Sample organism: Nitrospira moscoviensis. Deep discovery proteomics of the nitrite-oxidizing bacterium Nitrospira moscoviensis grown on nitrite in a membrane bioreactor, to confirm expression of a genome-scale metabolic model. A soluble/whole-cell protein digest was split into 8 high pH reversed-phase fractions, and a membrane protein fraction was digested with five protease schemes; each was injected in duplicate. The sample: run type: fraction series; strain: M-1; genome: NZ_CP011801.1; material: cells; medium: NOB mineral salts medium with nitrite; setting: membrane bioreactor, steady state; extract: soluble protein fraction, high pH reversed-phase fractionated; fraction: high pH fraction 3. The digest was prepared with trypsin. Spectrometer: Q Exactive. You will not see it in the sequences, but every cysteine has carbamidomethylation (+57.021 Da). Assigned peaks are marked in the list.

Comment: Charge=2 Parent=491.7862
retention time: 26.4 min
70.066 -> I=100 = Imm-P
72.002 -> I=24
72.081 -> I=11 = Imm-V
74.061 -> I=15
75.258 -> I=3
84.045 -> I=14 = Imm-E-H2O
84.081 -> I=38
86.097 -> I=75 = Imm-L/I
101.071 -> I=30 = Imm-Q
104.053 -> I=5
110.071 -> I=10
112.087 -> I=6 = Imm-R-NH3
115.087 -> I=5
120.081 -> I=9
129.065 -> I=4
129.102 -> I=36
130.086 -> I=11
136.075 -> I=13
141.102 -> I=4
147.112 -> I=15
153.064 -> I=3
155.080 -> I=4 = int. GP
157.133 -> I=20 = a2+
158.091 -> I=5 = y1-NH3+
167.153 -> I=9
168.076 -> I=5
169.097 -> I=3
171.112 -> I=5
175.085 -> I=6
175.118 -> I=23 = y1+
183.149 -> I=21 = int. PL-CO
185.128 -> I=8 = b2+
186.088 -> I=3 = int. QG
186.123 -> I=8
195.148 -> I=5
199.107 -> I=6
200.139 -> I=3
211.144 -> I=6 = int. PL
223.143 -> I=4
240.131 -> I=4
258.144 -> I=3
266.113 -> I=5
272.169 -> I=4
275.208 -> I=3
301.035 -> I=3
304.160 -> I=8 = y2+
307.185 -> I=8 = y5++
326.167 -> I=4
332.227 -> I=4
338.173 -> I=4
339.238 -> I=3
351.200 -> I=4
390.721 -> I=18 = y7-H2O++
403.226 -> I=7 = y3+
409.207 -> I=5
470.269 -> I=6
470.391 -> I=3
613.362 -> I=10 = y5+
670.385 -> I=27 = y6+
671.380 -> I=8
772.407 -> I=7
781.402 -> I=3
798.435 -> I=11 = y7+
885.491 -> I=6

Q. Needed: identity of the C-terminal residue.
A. R, that is, arginine.

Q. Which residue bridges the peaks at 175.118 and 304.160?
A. Delta = 129.042; match: glutamate (E) (residue mass 129.043).

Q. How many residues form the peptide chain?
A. It has 9 residues.

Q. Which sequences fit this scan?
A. LAQGPLVER
Match probability: 99%

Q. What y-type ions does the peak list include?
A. y1, y2, y3, y5, y6 and y7.

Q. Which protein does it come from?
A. Putative UDP-4-amino-4-deoxy-L-arabinose--oxoglutarate aminotransferase (NITMOv2_1810, A0A0K2GBA3), residues 32 to 40.